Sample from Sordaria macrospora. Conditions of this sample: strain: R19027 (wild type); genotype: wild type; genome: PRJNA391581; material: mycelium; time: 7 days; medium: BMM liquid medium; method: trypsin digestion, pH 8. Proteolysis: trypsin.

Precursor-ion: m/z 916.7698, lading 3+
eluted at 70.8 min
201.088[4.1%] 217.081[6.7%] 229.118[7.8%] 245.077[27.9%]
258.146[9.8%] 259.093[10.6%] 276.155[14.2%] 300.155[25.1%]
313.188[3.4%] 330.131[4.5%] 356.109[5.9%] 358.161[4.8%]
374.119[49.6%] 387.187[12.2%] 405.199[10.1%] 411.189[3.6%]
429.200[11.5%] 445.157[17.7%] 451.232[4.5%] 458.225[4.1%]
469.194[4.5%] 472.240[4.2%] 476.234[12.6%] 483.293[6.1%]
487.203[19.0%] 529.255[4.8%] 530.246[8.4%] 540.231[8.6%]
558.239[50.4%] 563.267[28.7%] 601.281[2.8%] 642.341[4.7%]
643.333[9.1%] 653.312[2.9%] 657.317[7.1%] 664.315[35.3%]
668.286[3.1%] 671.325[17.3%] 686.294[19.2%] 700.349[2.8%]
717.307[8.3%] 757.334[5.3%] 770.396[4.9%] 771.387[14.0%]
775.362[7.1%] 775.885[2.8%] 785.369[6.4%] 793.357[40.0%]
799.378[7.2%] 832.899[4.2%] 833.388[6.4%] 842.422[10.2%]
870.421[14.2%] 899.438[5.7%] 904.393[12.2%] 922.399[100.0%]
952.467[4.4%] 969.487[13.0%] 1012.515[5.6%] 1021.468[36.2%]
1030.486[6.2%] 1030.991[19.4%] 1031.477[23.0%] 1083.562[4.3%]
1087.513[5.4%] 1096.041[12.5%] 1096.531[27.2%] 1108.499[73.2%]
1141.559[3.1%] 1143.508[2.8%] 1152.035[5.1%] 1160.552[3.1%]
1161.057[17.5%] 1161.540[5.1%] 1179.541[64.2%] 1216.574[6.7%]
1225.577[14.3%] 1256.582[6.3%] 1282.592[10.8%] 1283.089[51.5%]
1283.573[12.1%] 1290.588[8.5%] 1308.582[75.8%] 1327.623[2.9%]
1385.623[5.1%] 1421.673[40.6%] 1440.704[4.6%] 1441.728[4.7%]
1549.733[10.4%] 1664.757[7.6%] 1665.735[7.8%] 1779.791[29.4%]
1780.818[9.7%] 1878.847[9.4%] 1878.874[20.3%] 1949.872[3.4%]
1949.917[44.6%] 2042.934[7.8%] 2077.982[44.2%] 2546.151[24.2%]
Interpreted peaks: 276.155 = y2 +EK; 405.199 = y3 +E; 476.234 = y4 +A; 563.267 = y5 +S; 664.315 = y6 +T; 793.357 = y7 +E; 922.399 = y8 +E; 1021.468 = y9 +V; 1108.499 = y10 +S; 1179.541 = y11 +A; 1308.582 = y12 +E; 1421.673 = y13 +I; 832.899 = y15++ +DK; 1779.791 = y16 +D; 1878.874 = y17 +V; 1949.917 = y18 +A; 2077.982 = y19 +Q; 1096.041 = y20++ +I; 1160.552 = y21++ +E; 1282.592 = y23++ +DE; 300.155 = b3 +AID; 429.200 = b4 +E; 558.239 = b5 +E; 671.325 = b6 +I; 799.378 = b7 +Q; 870.421 = b8 +A; 969.487 = b9 +V; 1327.623 = b12 +DDK; 1440.704 = b13 +I; 258.146 = y2-H2O; 387.187 = y3-H2O; 458.225 = y4-H2O; 904.393 = y8-H2O; 1161.540 = y11-H2O; 1290.588 = y12-H2O; 1030.486 = y19-H2O++; 1030.991 = y19-NH3++; 1087.513 = y20-NH3++; 1152.035 = y21-NH3++; 1216.574 = y22-NH3++; 2546.151 = y23-H2O; 411.189 = b4-H2O; 540.231 = b5-H2O; 653.312 = b6-H2O; 952.467 = b9-NH3; 530.246 = a5; 643.333 = a6; 771.387 = a7; 842.422 = a8; 201.088 = EA internal; 217.081 = DE-CO internal; 229.118 = ID internal; 245.077 = DE internal; 259.093 = EE internal; 313.188 = IQA internal; 330.131 = VDD internal; 356.109 = DEE-H2O internal; 358.161 = IDE internal; 374.119 = DEE internal; 472.240 = DDKI internal; 487.203 = IDEE internal
Possible identities:
1. AIDEEIQAVDDKIEASVEETSAEEK (prob. 0.99)
Molecular formula: C114H186N28O50
Precursor error: +0.1 ppm
Backbone bonds with an ion: 21 of 24
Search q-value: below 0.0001
Source protein: Uncharacterized protein (SMACR_03978, A0A8S9A0S3)
Position in protein: 386-410
Measured neutral mass: 2747.288 Da